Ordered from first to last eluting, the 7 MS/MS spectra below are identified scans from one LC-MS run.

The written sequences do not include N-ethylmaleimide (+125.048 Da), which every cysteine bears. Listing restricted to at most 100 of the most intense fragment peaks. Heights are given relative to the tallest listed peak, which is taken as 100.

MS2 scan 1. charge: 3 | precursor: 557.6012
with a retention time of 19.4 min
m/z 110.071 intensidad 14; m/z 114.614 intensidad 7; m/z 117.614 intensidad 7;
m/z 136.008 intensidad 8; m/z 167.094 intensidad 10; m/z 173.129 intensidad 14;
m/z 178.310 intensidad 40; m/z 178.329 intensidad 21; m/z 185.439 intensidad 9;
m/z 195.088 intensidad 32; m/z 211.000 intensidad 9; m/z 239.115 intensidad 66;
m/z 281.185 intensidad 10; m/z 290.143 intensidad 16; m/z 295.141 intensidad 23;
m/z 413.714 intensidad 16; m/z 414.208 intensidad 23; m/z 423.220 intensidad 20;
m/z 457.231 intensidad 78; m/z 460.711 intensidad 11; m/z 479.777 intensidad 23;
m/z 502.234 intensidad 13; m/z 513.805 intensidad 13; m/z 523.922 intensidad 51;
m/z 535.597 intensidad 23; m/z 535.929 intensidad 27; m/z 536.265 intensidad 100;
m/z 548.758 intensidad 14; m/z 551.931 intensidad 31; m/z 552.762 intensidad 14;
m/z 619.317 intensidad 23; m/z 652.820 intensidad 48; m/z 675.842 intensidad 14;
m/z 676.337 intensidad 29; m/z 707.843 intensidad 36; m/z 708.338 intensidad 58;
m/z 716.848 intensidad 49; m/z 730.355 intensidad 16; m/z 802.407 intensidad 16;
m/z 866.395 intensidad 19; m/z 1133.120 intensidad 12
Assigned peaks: 866.395 [y(8)+], 502.234 [y(9)++ +H], 552.762 [y(10)++ +T], 652.820 [y(12)++ +SL], 716.848 [y(13)++ +Q], 523.922 [y(14)+++ +H], 239.115 [b(2)+ +TH], 460.711 [b(8)++], 802.407 [y(8)-CH4SO+], 707.843 [y(13)-H2O++], 708.338 [y(13)-NH3++], 551.931 [p-NH3+++], 110.071 [imm. H]
Match: THQSLTHDM[Oxidation]STGLAR, 90%
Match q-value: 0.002; Observed mass: 1669.782 Da; Order taken from the database: S4-L5, M9-R15

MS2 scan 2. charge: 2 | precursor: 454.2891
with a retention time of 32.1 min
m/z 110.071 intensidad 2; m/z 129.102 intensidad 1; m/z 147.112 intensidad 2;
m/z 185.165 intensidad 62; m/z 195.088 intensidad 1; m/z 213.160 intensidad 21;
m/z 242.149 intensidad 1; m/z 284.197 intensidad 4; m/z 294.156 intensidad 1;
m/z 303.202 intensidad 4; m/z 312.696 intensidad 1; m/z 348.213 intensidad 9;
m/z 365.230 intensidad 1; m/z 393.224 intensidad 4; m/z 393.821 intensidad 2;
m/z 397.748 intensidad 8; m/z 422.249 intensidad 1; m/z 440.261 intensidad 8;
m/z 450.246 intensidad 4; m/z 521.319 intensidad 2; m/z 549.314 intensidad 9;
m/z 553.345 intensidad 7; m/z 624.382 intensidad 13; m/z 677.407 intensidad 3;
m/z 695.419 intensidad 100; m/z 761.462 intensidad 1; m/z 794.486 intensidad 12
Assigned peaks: 147.112 [y(1)+ +K], 303.202 [y(3)+ +GV], 440.261 [y(4)+ +H], 553.345 [y(5)+ +L], 624.382 [y(6)+ +A], 312.696 [y(6)++], 695.419 [y(7)+ +A], 348.213 [y(7)++], 794.486 [y(8)+ +V], 397.748 [y(8)++], 213.160 [b(2)+ +LV], 284.197 [b(3)+ +A], 761.462 [b(8)+], 129.102 [y(1)-H2O+], 422.249 [y(4)-H2O+], 185.165 [a(2)+], 195.088 [internal HG], 242.149 [internal VAA], 294.156 [internal HGV], 393.224 [internal AALH], 110.071 [imm. H]
Match: LVAALHGVK, 99%
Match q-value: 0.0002; Observed mass: 906.564 Da; Order taken from the database: G7-V8

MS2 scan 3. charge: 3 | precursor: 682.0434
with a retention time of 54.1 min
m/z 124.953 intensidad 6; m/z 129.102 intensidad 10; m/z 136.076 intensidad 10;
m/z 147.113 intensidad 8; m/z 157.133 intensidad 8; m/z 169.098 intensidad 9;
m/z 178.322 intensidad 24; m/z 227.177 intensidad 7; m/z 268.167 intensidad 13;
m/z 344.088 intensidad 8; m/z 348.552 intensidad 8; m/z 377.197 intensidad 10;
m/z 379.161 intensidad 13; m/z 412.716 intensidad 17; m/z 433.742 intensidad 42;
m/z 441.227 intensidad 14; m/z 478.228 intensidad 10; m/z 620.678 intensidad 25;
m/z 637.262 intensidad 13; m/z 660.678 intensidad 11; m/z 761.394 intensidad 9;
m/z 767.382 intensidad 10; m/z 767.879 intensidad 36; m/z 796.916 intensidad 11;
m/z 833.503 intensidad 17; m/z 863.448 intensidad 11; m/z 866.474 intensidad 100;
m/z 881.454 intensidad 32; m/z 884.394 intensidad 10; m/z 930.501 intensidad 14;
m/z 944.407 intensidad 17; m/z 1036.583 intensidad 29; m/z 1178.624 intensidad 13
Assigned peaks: 147.113 [y(1)+ +K], 433.742 [y(8)++], 1036.583 [y(10)+ +GI], 761.394 [y(17)++], 796.916 [y(18)++ +A], 930.501 [y(21)++ +PAV], 866.474 [b(11)+], 129.102 [y(1)-H2O+], 157.133 [a(2)+], 268.167 [internal PAV]
Match: LAPAVAGSGAAAAGIPEVHASVK, 90%
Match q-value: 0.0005; Observed mass: 2043.108 Da; Order taken from the database: L1-A2, P3-V5, G7-A11, G14-I15, P16-V22

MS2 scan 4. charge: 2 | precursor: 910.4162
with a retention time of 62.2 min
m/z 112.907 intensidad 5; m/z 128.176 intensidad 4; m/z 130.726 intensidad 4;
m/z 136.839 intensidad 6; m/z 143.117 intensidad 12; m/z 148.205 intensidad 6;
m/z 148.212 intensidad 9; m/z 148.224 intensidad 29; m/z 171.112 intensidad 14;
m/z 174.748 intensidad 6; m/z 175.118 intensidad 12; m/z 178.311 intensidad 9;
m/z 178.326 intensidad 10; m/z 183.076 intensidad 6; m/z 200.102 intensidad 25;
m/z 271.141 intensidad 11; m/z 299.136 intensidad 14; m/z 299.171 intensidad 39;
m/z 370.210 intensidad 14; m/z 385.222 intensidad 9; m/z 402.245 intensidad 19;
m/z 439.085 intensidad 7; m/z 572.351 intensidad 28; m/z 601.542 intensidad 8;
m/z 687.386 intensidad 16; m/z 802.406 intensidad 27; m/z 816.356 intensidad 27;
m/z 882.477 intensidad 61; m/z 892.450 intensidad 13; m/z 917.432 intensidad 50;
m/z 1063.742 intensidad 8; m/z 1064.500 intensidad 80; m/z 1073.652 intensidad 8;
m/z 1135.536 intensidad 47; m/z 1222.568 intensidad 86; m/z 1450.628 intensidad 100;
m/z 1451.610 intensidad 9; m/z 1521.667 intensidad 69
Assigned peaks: 175.118 [y(1)+ +R], 402.245 [y(3)+ +QV], 572.351 [y(5)+ +GI], 687.386 [y(6)+ +D], 802.406 [y(7)+ +D], 917.432 [y(8)+ +D], 1064.500 [y(9)+ +F], 1135.536 [y(10)+ +A], 1222.568 [y(11)+ +S], 1450.628 [y(12)+ +C], 1521.667 [y(13)+ +A], 171.112 [b(2)+ +VA], 299.171 [b(3)+ +Q], 370.210 [b(4)+ +A], 385.222 [y(3)-NH3+], 816.356 [y(14)-H2O++], 143.117 [a(2)+], 200.102 [internal AQ], 271.141 [internal AQA]
Match: VAQACSAFDDDGIQVR, 99%
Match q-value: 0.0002; Observed mass: 1818.818 Da; Order taken from the database: V1-A2, G12-I13, Q14-V15

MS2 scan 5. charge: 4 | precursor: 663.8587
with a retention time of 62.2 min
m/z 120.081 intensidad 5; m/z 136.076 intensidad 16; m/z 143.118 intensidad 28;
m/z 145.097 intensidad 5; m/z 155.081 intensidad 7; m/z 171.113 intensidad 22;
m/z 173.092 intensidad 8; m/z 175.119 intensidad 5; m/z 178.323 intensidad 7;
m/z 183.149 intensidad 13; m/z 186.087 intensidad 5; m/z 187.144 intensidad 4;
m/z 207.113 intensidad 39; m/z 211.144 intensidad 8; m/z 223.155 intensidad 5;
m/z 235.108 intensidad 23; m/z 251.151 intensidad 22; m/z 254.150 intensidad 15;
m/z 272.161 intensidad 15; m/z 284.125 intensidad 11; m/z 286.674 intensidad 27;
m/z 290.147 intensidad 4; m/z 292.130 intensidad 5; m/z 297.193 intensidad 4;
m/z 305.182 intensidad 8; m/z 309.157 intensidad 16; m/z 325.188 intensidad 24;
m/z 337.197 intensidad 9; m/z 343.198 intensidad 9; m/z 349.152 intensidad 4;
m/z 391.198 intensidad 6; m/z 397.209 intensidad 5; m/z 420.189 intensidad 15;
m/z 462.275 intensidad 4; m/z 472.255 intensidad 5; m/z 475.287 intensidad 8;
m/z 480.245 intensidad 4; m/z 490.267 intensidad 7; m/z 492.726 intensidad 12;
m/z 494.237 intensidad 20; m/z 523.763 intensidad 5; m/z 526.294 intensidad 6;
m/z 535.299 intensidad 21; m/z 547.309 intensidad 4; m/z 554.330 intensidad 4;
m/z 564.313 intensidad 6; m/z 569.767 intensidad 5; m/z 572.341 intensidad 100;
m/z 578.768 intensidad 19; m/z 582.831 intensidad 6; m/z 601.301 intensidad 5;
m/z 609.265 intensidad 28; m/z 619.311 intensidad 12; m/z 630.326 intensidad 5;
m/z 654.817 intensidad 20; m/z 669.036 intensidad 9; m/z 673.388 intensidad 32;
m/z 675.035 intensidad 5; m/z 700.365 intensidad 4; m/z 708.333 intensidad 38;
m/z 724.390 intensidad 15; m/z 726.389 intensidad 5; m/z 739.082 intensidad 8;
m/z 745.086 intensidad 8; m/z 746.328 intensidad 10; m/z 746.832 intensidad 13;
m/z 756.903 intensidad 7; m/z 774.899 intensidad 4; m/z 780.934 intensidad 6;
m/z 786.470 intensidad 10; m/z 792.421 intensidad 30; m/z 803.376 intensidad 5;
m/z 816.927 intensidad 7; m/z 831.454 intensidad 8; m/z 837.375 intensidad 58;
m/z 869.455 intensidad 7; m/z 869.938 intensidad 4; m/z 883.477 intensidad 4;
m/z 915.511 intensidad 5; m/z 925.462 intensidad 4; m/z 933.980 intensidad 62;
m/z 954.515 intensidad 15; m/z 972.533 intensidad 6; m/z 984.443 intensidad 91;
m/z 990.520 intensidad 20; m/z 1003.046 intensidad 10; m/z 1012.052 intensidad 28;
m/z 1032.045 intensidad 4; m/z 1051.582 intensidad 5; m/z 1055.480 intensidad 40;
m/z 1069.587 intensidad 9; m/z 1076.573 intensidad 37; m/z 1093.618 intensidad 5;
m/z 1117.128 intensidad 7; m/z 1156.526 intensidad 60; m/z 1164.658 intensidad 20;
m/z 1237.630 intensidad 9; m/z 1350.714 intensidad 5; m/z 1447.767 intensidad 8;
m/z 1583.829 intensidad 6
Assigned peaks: 305.182 [y(3)+ +SAK], 475.287 [y(5)+ +GI], 572.341 [y(6)+ +P], 286.674 [y(6)++], 673.388 [y(7)+ +T], 337.197 [y(7)++], 786.470 [y(8)+ +L], 915.511 [y(9)+ +E], 972.533 [y(10)+ +G], 1069.587 [y(11)+ +P], 535.299 [y(11)++], 1012.052 [y(20)++], 675.035 [y(20)+++], 1117.128 [y(22)++ +PL], 745.086 [y(22)+++], 235.108 [b(2)+ +AY], 292.130 [b(3)+ +G], 420.189 [b(4)+ +Q], 630.326 [b(6)+ +PL], 700.365 [b(13)++], 756.903 [b(14)++ +L], 1583.829 [b(15)+ +A], 792.421 [b(15)++], 869.455 [b(17)++ +PG], 933.980 [b(18)++ +E], 990.520 [b(19)++ +L], 554.330 [y(6)-H2O+], 954.515 [y(10)-H2O+], 1051.582 [y(11)-H2O+], 526.294 [y(11)-H2O++], 1003.046 [y(20)-H2O++], 925.462 [b(18)-NH3++], 1032.045 [b(20)-H2O++], 207.113 [a(2)+], 254.150 [internal ISA-H2O], 272.161 [internal ISA], 284.125 [internal PGE], 349.152 [internal YGQ], 397.209 [internal PGEL], 136.076 [imm. Y]
Match: AYGQPLPSTHPHLLAPGELTPGISAK, 99%
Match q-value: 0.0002; Observed mass: 2651.406 Da; Order taken from the database: A1-Y2, P5-L6, P7-L13, G22-I23, S24-K26

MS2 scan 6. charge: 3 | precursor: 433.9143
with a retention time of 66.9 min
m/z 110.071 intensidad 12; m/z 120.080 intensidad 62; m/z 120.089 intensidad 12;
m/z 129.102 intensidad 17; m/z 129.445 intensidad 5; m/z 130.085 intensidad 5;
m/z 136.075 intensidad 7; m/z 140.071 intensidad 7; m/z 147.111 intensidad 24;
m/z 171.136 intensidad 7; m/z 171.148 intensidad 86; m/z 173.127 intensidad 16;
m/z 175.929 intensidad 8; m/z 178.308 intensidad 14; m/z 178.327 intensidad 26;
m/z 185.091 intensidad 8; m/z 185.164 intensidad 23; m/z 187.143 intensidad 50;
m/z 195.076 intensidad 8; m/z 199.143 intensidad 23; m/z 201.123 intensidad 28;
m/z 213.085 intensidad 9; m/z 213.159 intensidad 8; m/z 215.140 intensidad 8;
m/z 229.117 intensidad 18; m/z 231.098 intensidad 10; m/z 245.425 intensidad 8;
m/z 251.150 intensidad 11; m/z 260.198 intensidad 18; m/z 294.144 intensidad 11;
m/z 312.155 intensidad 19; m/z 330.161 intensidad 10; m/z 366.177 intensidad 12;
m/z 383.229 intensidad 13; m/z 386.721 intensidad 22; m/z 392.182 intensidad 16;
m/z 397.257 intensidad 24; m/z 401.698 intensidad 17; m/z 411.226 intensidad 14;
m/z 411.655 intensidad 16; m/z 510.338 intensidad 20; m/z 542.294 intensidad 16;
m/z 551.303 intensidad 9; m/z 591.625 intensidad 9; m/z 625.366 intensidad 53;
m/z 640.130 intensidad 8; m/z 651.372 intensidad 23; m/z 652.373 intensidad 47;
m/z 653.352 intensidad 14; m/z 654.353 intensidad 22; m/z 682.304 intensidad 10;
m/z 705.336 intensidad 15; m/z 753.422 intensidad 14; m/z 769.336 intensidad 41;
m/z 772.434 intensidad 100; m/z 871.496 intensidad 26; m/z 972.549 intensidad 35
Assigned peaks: 147.111 [y(1)+ +K], 260.198 [y(2)+ +L], 397.257 [y(3)+ +H], 510.338 [y(4)+ +I], 625.366 [y(5)+ +D], 772.434 [y(6)+ +F], 386.721 [y(6)++], 871.496 [y(7)+ +V], 972.549 [y(8)+ +T], 551.303 [y(9)++ +E], 199.143 [b(2)+ +VV], 129.102 [y(1)-H2O+], 130.085 [y(1)-NH3+], 542.294 [y(9)-H2O++], 411.226 [b(4)-H2O+], 171.148 [a(2)+], 173.127 [internal TV-CO], 201.123 [internal TV], 213.085 [internal ET-H2O], 229.117 [internal VE], 231.098 [internal ET], 251.150 [internal IH], 366.177 [internal DIH], 110.071 [imm. H], 120.080 [imm. F]
Match: VVETVFDIHLK, 99%
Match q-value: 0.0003; Observed mass: 1298.721 Da; Order taken from the database: none

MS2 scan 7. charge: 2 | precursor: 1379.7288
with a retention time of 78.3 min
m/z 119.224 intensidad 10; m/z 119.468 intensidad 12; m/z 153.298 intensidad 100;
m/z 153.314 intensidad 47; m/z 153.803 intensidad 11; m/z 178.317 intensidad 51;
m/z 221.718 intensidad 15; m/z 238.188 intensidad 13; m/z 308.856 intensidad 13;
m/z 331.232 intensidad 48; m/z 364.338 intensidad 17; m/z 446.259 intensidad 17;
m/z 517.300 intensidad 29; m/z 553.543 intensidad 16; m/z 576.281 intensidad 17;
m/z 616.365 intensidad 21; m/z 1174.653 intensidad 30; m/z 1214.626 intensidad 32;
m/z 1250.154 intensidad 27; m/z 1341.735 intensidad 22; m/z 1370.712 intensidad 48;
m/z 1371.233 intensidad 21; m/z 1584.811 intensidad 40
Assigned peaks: 331.232 [y(3)+ +AIK], 446.259 [y(4)+ +D], 517.300 [y(5)+ +A], 616.365 [y(6)+ +V], 1174.653 [y(12)+], 1341.735 [b(13)+], 1584.811 [b(16)+ +GAD], 1214.626 [b(25)++], 1250.154 [b(26)++ +A], 1370.712 [p-H2O++], 1371.233 [p-NH3++]
Match: YSQRPLIVQGAGAGADVTAMGVVADAIK, 90%
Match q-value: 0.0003; Observed mass: 2757.443 Da; Order taken from the database: Y1-A13, G14-D16, V17-V22, I27-K28

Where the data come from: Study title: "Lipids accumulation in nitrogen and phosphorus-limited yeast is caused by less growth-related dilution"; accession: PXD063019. Organisms in this study: Yarrowia lipolytica and Rhodotorula toruloides. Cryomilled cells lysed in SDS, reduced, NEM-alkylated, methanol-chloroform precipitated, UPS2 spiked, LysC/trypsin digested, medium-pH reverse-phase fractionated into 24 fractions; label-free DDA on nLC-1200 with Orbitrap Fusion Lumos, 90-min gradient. The sample: strain: IFO0880; material: cells; method: label-free data-dependent acquisition, Orbitrap Fusion Lumos. The protein sample was treated with trypsin for digestion. Ions fragmented via HCD.